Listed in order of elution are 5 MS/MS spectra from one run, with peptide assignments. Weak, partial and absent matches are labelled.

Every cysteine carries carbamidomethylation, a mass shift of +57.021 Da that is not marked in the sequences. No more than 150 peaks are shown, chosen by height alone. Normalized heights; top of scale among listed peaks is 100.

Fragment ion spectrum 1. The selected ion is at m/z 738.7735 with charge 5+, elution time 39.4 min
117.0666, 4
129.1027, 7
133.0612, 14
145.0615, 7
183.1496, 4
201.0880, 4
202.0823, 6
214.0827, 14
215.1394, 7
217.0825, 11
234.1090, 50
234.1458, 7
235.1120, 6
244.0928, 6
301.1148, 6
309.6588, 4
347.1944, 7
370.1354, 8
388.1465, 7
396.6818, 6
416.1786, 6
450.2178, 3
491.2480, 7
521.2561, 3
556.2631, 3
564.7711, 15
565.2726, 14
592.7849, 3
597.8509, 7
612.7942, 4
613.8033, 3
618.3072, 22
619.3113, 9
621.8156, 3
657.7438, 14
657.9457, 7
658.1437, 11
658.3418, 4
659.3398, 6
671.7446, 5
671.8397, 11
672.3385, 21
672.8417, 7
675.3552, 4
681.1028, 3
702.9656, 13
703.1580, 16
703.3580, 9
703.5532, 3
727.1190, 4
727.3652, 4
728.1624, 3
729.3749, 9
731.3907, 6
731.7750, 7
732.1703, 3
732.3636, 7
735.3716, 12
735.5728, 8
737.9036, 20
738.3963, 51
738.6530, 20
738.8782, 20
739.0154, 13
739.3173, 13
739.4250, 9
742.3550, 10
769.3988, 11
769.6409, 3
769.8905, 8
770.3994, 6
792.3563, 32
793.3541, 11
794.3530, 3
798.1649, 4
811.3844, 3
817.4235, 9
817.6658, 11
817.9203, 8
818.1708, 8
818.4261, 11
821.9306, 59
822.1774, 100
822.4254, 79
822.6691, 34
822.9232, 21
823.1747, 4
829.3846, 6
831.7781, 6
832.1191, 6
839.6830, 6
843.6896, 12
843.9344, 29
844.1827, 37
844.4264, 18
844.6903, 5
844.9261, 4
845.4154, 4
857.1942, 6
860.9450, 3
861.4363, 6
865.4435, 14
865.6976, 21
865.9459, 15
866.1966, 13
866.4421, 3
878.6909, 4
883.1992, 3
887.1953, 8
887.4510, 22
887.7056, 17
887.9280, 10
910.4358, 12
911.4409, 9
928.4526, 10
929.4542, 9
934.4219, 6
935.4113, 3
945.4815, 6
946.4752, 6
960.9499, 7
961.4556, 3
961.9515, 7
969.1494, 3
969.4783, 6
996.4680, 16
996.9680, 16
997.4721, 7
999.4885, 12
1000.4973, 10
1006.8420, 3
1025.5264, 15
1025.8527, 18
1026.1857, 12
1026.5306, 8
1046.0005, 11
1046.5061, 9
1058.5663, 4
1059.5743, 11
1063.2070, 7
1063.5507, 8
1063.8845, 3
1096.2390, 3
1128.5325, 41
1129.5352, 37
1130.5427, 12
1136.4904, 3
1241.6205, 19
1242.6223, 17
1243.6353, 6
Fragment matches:
| m/z | ion |
|---|---|
| 792.3563 | y7 |
| 396.6818 | y7(2+) |
| 960.9499 | y17(2+) |
| 996.4680 | y18(2+) |
| 1046.0005 | y19(2+) |
| 1025.5264 | y29(3+) |
| 1063.2070 | y30(3+) |
| 727.3652 | y35(5+) |
| 145.0615 | b2 |
| 129.1027 | y1-H2O |
| 214.0827 | b3-H2O |
| 301.1148 | b4-H2O |
| 388.1465 | b5-H2O |
| 117.0666 | a2 |
| 735.3716 | p-NH3(5+) |
| 735.5728 | p-NH3(5+) isotope |
| 793.3541 | y7 isotope |
| 794.3530 | y7 2nd isotope |
| 961.4556 | y17(2+) isotope |
| 996.9680 | y18(2+) isotope |
| 997.4721 | y18(2+) 2nd isotope |
| 1025.8527 | y29(3+) isotope |
| 1026.1857 | y29(3+) 2nd isotope |
| 1046.5061 | y19(2+) isotope |
| 1063.5507 | y30(3+) isotope |
| 1063.8845 | y30(3+) 2nd isotope |
Candidates, best first:
1. GSSSSPLGISVRAANSKVAFSAVRSTNHEPSEMSNK - 60%
Measured neutral mass: 3688.831 Da

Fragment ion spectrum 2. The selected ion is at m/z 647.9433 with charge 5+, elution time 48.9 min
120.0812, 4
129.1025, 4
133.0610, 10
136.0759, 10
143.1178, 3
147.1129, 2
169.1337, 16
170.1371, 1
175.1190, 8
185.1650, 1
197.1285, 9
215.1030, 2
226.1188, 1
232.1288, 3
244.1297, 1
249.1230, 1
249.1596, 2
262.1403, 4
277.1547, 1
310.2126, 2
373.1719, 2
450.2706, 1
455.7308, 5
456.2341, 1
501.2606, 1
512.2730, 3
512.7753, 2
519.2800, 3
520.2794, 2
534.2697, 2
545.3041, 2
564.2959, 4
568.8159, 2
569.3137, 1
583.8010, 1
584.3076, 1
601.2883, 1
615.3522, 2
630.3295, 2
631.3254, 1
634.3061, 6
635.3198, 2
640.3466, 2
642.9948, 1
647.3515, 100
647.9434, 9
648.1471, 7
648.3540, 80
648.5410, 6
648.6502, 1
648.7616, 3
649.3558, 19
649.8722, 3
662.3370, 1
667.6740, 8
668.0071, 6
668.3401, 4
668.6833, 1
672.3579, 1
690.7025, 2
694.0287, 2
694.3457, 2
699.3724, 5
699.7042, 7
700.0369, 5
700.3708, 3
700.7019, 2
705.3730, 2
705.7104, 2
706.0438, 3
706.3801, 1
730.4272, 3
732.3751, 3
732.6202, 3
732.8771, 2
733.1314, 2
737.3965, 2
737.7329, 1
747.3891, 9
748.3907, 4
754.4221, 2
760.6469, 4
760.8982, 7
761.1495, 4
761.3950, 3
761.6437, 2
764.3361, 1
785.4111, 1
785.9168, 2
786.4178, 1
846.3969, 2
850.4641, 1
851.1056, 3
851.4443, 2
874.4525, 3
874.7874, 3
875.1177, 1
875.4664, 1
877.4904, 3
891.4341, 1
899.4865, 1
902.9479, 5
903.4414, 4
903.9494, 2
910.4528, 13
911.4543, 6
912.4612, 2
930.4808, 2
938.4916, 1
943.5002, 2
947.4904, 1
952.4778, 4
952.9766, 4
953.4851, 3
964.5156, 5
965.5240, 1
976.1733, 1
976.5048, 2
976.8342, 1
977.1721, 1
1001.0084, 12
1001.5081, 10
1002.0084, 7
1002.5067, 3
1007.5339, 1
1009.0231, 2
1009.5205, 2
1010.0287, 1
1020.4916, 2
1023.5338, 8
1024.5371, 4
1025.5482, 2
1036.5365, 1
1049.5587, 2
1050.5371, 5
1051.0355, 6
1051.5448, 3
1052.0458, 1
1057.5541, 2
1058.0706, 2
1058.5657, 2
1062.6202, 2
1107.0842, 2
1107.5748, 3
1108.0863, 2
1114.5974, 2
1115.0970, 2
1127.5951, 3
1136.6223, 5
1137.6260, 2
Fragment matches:
| m/z | ion |
|---|---|
| 147.1129 | y1 |
| 262.1403 | y2 |
| 519.2800 | y4 |
| 634.3061 | y5 |
| 747.3891 | y6 |
| 910.4528 | y7 |
| 455.7308 | y7(2+) |
| 1023.5338 | y8 |
| 512.2730 | y8(2+) |
| 1136.6223 | y9 |
| 568.8159 | y9(2+) |
| 874.4525 | y24(3+) |
| 976.1733 | y27(3+) |
| 197.1285 | b2 |
| 310.2126 | b3 |
| 615.3522 | b6 |
| 1001.0084 | b20(2+) |
| 667.6740 | b20(3+) |
| 1050.5371 | b21(2+) |
| 1107.0842 | b22(2+) |
| 129.1025 | y1-H2O |
| 244.1297 | y2-H2O |
| 373.1719 | y3-H2O |
| 450.2706 | b5-H2O |
| 169.1337 | a2 |
| 647.9434 | p(5+) |
| 215.1030 | int. DV |
| 249.1596 | int. LY-CO |
| 277.1547 | int. LY |
| 520.2794 | int. YLDK |
| 120.0812 | Imm-F |
| 136.0759 | Imm-Y |
| 170.1371 | a2 isotope |
| 456.2341 | y7(2+) isotope |
| 512.7753 | y8(2+) isotope |
| 569.3137 | y9(2+) isotope |
| 648.1471 | p(5+) isotope |
| 668.0071 | b20(3+) isotope |
| 668.3401 | b20(3+) 2nd isotope |
| 748.3907 | y6 isotope |
| 874.7874 | y24(3+) isotope |
| 875.1177 | y24(3+) 2nd isotope |
| 911.4543 | y7 isotope |
| 912.4612 | y7 2nd isotope |
| 976.5048 | y27(3+) isotope |
| 976.8342 | y27(3+) 2nd isotope |
| 977.1721 | y27(3+) 3rd isotope |
| 1001.5081 | b20(2+) isotope |
| 1002.0084 | b20(2+) 2nd isotope |
| 1002.5067 | b20(2+) 3rd isotope |
| 1024.5371 | y8 isotope |
| 1025.5482 | y8 2nd isotope |
| 1051.0355 | b21(2+) isotope |
| 1051.5448 | b21(2+) 2nd isotope |
| 1052.0458 | b21(2+) 3rd isotope |
| 1137.6260 | y9 isotope |
Candidates, best first:
1. PVISAFAGDKDVTREAATNGVLLYLDKEDK - 90%
Modified residues: none
Elemental formula: C143H231N37O48
Cleavages seen: 12 of 29
Measured neutral mass: 3234.680 Da
Order not shown by the fragments: P1-V2, S4-F6, A7-G20, K27-E28

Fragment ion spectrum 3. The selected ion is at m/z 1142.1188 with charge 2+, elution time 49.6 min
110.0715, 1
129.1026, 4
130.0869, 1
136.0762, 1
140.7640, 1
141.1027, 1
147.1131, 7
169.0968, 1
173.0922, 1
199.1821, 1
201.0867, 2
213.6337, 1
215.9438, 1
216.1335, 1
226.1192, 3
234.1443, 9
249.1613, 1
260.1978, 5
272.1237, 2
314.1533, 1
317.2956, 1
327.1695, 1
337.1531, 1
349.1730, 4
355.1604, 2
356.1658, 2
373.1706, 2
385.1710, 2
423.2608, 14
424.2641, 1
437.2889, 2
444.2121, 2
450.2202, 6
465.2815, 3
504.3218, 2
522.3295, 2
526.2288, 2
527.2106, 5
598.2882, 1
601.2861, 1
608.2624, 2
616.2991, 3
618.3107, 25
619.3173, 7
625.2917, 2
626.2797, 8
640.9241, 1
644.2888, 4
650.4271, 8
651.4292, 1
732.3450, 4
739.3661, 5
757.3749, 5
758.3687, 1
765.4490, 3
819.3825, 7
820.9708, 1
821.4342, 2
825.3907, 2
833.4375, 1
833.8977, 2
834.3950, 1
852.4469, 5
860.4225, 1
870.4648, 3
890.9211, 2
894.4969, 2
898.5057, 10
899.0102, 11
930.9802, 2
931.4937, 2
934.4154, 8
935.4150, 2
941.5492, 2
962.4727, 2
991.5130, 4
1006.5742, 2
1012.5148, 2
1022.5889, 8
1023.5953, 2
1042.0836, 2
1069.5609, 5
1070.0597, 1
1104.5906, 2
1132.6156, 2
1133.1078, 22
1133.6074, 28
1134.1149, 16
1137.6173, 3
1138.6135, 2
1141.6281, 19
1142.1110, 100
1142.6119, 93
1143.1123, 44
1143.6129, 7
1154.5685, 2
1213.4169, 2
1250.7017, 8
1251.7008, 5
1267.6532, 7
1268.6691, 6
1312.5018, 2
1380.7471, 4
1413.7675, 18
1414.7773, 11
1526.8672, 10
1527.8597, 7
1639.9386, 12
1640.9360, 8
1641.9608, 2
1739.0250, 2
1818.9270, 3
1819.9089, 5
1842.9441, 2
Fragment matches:
| m/z | ion |
|---|---|
| 147.1131 | y1 |
| 260.1978 | y2 |
| 423.2608 | y3 |
| 522.3295 | y4 |
| 650.4271 | y5 |
| 765.4490 | y6 |
| 894.4969 | y7 |
| 1022.5889 | y8 |
| 1137.6173 | y9 |
| 1250.7017 | y10 |
| 1413.7675 | y11 |
| 1526.8672 | y12 |
| 1639.9386 | y13 |
| 1739.0250 | y14 |
| 898.5057 | y15(2+) |
| 1042.0836 | y18(2+) |
| 201.0867 | b2 |
| 272.1237 | b3 |
| 373.1706 | b4 |
| 644.2888 | b7 |
| 757.3749 | b8 |
| 870.4648 | b9 |
| 930.9802 | b17(2+) |
| 1012.5148 | b18(2+) |
| 129.1026 | y1-H2O |
| 130.0869 | y1-NH3 |
| 504.3218 | y4-H2O |
| 355.1604 | b4-H2O |
| 527.2106 | b6-H2O |
| 626.2797 | b7-H2O |
| 739.3661 | b8-H2O |
| 852.4469 | b9-H2O |
| 1842.9441 | b17-H2O |
| 173.0922 | a2 |
| 616.2991 | a7 |
| 1133.1078 | p-H2O(2+) |
| 1142.1110 | p(2+) |
| 136.0762 | Imm-Y |
| 424.2641 | y3 isotope |
| 651.4292 | y5 isotope |
| 899.0102 | y15(2+) isotope |
| 1023.5953 | y8 isotope |
| 1133.6074 | p-H2O(2+) isotope |
| 1134.1149 | p-H2O(2+) 2nd isotope |
| 1138.6135 | y9 isotope |
| 1142.6119 | p(2+) isotope |
| 1143.1123 | p(2+) 2nd isotope |
| 1143.6129 | p(2+) 3rd isotope |
| 1251.7008 | y10 isotope |
| 1414.7773 | y11 isotope |
| 1527.8597 | y12 isotope |
| 1640.9360 | y13 isotope |
Candidates, best first:
1. EAATN[Deamidated]GVLLYLDKEDKVYLK - 90%
Modified residues: deamidation on N5
Elemental formula: C104H167N23O34
Cleavages seen: 18 of 19
Measured neutral mass: 2282.223 Da
Order not shown by the fragments: E1-A2

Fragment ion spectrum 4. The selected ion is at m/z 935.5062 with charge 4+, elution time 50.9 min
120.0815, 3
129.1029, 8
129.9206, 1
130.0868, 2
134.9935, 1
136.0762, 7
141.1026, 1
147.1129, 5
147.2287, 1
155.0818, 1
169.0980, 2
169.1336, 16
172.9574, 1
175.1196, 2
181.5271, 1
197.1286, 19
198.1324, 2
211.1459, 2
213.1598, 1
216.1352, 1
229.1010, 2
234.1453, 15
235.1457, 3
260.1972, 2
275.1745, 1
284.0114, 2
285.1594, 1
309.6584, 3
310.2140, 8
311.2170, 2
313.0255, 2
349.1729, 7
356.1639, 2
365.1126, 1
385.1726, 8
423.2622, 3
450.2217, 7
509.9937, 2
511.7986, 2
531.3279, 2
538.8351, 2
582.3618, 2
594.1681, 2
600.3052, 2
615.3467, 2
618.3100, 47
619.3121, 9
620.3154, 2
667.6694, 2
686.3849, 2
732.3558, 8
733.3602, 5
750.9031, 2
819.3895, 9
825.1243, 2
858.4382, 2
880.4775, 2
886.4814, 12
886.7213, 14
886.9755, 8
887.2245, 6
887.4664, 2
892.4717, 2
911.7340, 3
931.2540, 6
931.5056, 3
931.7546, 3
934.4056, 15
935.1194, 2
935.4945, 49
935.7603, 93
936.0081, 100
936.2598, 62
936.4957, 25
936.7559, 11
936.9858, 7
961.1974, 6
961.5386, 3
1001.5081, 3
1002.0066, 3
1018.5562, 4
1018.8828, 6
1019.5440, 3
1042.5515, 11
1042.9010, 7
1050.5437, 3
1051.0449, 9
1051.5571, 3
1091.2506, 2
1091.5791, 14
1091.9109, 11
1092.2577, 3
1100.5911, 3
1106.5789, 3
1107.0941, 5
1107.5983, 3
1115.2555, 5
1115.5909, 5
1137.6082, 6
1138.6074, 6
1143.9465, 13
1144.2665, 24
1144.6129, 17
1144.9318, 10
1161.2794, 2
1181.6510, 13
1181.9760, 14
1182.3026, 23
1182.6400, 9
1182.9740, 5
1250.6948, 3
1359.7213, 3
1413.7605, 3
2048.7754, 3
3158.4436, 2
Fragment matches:
| m/z | ion |
|---|---|
| 147.1129 | y1 |
| 260.1972 | y2 |
| 423.2622 | y3 |
| 511.7986 | y8(2+) |
| 1137.6082 | y9 |
| 1250.6948 | y10 |
| 1413.7605 | y11 |
| 961.1974 | y25(3+) |
| 1018.5562 | y27(3+) |
| 1091.2506 | y29(3+) |
| 1143.9465 | y31(3+) |
| 1181.6510 | y32(3+) |
| 886.4814 | y32(4+) |
| 197.1286 | b2 |
| 310.2140 | b3 |
| 615.3467 | b6 |
| 686.3849 | b7 |
| 858.4382 | b9 |
| 667.6694 | b20(3+) |
| 1050.5437 | b21(2+) |
| 1107.0941 | b22(2+) |
| 129.1029 | y1-H2O |
| 130.0868 | y1-NH3 |
| 169.1336 | a2 |
| 931.2540 | p-NH3(4+) |
| 120.0815 | Imm-F |
| 136.0762 | Imm-Y |
| 198.1324 | b2 isotope |
| 311.2170 | b3 isotope |
| 931.5056 | p-NH3(4+) isotope |
| 931.7546 | p-NH3(4+) 2nd isotope |
| 961.5386 | y25(3+) isotope |
| 1018.8828 | y27(3+) isotope |
| 1107.5983 | b22(2+) isotope |
| 1138.6074 | y9 isotope |
| 1181.9760 | y32(3+) isotope |
| 1182.3026 | y32(3+) 2nd isotope |
| 1182.6400 | y32(3+) 3rd isotope |
Candidates, best first:
1. PVISAFAGDKDVTREAATNGVLLYLDKEDKVYLK - 90%
Modified residues: none
Elemental formula: C169H272N42O53
Cleavages seen: 16 of 33
Measured neutral mass: 3737.996 Da
Order not shown by the fragments: P1-V2, S4-A5, G8-D9, K10-G20, K27-V31

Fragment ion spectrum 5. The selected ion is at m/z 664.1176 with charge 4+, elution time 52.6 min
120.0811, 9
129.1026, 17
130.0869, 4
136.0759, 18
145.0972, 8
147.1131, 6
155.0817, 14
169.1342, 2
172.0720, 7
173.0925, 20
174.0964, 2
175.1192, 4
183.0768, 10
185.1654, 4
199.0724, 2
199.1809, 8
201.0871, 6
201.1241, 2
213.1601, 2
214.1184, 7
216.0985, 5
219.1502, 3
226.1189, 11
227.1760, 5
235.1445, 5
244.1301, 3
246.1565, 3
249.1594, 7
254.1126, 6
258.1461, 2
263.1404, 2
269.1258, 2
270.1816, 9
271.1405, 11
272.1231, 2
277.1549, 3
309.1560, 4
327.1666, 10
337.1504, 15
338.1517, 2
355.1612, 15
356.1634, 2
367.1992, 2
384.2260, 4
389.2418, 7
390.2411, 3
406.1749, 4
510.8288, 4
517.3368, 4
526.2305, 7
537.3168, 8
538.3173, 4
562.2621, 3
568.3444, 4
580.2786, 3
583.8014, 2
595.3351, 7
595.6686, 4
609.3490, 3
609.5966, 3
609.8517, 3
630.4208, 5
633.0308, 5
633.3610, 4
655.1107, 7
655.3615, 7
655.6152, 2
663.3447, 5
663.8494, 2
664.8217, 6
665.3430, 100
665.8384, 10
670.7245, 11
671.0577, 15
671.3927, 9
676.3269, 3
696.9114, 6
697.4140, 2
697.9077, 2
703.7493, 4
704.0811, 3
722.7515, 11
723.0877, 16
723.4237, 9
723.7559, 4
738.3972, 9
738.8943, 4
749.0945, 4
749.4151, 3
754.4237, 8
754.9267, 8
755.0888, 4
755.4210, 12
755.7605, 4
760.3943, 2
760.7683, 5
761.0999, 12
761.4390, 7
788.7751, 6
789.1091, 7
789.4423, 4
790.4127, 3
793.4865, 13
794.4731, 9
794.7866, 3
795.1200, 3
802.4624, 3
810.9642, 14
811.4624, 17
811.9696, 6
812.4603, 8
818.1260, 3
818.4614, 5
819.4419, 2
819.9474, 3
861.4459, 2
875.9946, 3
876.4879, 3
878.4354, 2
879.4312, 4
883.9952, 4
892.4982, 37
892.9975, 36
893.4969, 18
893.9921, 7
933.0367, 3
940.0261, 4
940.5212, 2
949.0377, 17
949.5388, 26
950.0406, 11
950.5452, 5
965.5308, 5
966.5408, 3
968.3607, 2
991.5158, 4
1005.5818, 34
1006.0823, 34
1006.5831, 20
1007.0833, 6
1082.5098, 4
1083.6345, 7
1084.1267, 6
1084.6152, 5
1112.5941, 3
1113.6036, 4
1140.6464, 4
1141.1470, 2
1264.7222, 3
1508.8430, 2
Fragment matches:
| m/z | ion |
|---|---|
| 147.1131 | y1 |
| 389.2418 | y3 |
| 517.3368 | y4 |
| 630.4208 | y5 |
| 793.4865 | y6 |
| 510.8288 | y8(2+) |
| 568.3444 | y9(2+) |
| 1264.7222 | y10 |
| 696.9114 | y11(2+) |
| 754.4237 | y12(2+) |
| 810.9642 | y13(2+) |
| 892.4982 | y14(2+) |
| 595.3351 | y14(3+) |
| 949.0377 | y15(2+) |
| 633.0308 | y15(3+) |
| 1005.5818 | y16(2+) |
| 670.7245 | y16(3+) |
| 703.7493 | y17(3+) |
| 1083.6345 | y18(2+) |
| 722.7515 | y18(3+) |
| 1140.6464 | y19(2+) |
| 760.7683 | y19(3+) |
| 818.1260 | y21(3+) |
| 201.0871 | b2 |
| 272.1231 | b3 |
| 755.4210 | b20(3+) |
| 129.1026 | y1-H2O |
| 130.0869 | y1-NH3 |
| 258.1461 | y2-H2O |
| 802.4624 | y13-NH3(2+) |
| 883.9952 | y14-NH3(2+) |
| 940.0261 | y15-H2O(2+) |
| 183.0768 | b2-H2O |
| 254.1126 | b3-H2O |
| 355.1612 | b4-H2O |
| 526.2305 | b6-H2O |
| 173.0925 | a2 |
| 244.1301 | a3 |
| 172.0720 | int. NG |
| 185.1654 | int. VL-CO |
| 199.1809 | int. LL-CO |
| 213.1601 | int. VL |
| 216.0985 | int. TN |
| 227.1760 | int. LL |
| 235.1445 | int. VY-CO |
| 249.1594 | int. LY-CO |
| 263.1404 | int. VY |
| 270.1816 | int. GVL |
| 271.1405 | int. NGV |
| 277.1549 | int. LY |
| 384.2260 | int. NGVL |
| 390.2411 | int. LLY |
| 136.0759 | Imm-Y |
| 174.0964 | a2 isotope |
| 356.1634 | b4-H2O isotope |
| 595.6686 | y14(3+) isotope |
| 633.3610 | y15(3+) isotope |
| 671.0577 | y16(3+) isotope |
| 671.3927 | y16(3+) 2nd isotope |
| 697.4140 | y11(2+) isotope |
| 704.0811 | y17(3+) isotope |
| 723.0877 | y18(3+) isotope |
| 723.4237 | y18(3+) 2nd isotope |
| 723.7559 | y18(3+) 3rd isotope |
| 754.9267 | y12(2+) isotope |
| 755.7605 | b20(3+) isotope |
| 761.0999 | y19(3+) isotope |
| 761.4390 | y19(3+) 2nd isotope |
| 811.4624 | y13(2+) isotope |
| 811.9696 | y13(2+) 2nd isotope |
| 818.4614 | y21(3+) isotope |
| 892.9975 | y14(2+) isotope |
| 893.4969 | y14(2+) 2nd isotope |
| 893.9921 | y14(2+) 3rd isotope |
| 940.5212 | y15-H2O(2+) isotope |
| 949.5388 | y15(2+) isotope |
| 950.0406 | y15(2+) 2nd isotope |
| 950.5452 | y15(2+) 3rd isotope |
| 1006.0823 | y16(2+) isotope |
| 1006.5831 | y16(2+) 2nd isotope |
| 1007.0833 | y16(2+) 3rd isotope |
| 1084.1267 | y18(2+) isotope |
| 1141.1470 | y19(2+) isotope |
Candidates, best first:
1. EAATNGVLLYLDKEDKVYLKLEK isolated at M+1 - 85%
Modified residues: none
Elemental formula: C121H198N28O38
Cleavages seen: 19 of 22
Measured neutral mass: 2652.441 Da (M+1 peak)
Order not shown by the fragments: E1-A2, K16-V17, L21-E22

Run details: Sample organism: Homo sapiens. Digestion of the proteins employed trypsin. The fragments were produced by HCD.